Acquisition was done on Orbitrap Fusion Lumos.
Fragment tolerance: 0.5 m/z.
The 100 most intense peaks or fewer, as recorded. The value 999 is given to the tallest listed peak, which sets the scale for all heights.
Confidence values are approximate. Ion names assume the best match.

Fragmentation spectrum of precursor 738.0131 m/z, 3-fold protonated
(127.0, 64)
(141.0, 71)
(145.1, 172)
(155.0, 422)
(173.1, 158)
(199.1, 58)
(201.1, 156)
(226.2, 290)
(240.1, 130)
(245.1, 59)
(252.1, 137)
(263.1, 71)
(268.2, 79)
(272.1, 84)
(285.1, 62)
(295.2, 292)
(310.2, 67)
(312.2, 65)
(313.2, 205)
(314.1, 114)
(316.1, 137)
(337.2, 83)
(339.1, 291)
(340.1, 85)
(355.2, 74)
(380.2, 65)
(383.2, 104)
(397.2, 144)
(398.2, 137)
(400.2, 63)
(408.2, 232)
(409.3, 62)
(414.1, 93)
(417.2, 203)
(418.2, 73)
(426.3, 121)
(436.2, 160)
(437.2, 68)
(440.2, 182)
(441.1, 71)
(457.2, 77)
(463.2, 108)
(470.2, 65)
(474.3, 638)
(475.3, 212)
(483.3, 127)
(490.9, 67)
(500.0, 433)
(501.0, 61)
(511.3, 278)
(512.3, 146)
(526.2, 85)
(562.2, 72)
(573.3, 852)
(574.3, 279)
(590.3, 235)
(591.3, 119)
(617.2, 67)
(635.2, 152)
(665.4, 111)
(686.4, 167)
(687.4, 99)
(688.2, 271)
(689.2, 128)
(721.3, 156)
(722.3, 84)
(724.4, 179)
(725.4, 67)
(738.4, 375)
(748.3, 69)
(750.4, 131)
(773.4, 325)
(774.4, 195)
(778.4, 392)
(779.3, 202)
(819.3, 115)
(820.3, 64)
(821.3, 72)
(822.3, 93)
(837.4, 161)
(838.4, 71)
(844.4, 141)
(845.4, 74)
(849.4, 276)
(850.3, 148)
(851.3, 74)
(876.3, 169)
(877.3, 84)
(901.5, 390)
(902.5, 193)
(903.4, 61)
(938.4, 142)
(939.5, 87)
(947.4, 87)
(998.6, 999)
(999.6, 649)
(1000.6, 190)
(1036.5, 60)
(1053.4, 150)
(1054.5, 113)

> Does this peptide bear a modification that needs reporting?
Yes, the peptide has cyclisation to pyroglutamate on the N-terminus and phosphorylation on T4.

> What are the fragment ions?
- 145.1: y3++
- 199.1: b2+
- 272.1: y3-NH3+
- 339.1: b4-H3PO4+
- 400.2: y5-NH3+
- 417.2: y5+
- 418.2: y5+ isotope
- 436.2: b5-H3PO4+
- 437.2: b4+
- 474.3: y6+
- 475.3: y6+ isotope
- 490.9: y12-H2O++
- 500.0: y12++
- 573.3: y7+
- 574.3: y7+ isotope
- 590.3: b7-H3PO4+
- 591.3: b7-H3PO4+ isotope
- 686.4: y8+
- 688.2: b7+
- 689.2: b7+ isotope
- 721.3: b8-H3PO4+
- 722.3: b8-H3PO4+ isotope
- 773.4: y9+
- 774.4: y9+ isotope
- 778.4: b9-H3PO4+
- 779.3: b9-H3PO4+ isotope
- 819.3: b8+
- 844.4: y10+
- 845.4: y10+ isotope
- 849.4: b10-H3PO4+ or b20-H3PO4++
- 876.3: b9+
- 877.3: b9+ isotope
- 901.5: y11+
- 902.5: y11+ isotope
- 947.4: b10+
- 998.6: y12+
- 999.6: y12+ isotope

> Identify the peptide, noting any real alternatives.
[Gln->pyro-Glu]-QSGT[Phospho]PPGMGAPGIPGASIVGGAGGR (prob. 90%); or [Gln->pyro-Glu]-QS[Phospho]GTPPGMGAPGIPGASIVGGAGGR (prob. 10%)

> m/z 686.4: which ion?
What appears at m/z 686.4 is y8+, namely the last 8 residues (IVGGAGGR), charge 1+.

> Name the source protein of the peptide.
RAB11-binding protein RELCH (Relch, Q148V7), residues 140 to 164.